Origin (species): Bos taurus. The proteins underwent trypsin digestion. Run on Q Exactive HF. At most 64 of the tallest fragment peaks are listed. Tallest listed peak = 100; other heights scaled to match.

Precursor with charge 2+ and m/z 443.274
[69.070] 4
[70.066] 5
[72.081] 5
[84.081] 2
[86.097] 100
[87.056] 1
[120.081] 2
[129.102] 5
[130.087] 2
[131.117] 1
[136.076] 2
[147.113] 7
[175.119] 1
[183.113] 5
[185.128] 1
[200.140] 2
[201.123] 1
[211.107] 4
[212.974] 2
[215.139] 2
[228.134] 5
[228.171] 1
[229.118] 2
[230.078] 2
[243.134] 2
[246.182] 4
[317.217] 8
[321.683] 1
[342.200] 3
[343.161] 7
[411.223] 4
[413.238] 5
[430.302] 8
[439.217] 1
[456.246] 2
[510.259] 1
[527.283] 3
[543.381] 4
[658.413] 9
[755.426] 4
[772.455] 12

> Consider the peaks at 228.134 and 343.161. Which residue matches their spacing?
The two peaks differ by 115.027; this matches aspartate (D), residue mass 115.027.

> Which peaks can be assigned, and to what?
147.11: y1
246.18: y2
317.22: y3
430.30: y4
543.38: y5
658.41: y6
772.46: y7
228.13: b2
343.16: b3
456.25: b4
129.10: y1-H2O
130.09: y1-NH3
228.17: y2-H2O
755.43: y7-NH3
211.11: b2-NH3
439.22: b4-NH3
200.14: a2
185.13: internal IA
201.12: internal DI-CO
229.12: internal DI
230.08: internal ND
342.20: internal DII
413.24: internal DIIA
72.08: imm(V)
84.08: imm(K-NH3)
86.10: imm(L/I)
87.06: imm(N)

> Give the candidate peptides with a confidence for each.
INDIIAVK
Estimated confidence: 99%
Also possible: none close

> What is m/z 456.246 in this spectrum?
The peak at m/z 456.246 is b4: the first 4 residues (INDI), charge 1+.

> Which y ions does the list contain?
y1, y2, y3, y4, y5, y6 and y7.

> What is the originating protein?
Unconventional myosin-Id (MYO1D, Q17R14), residues 359 to 366.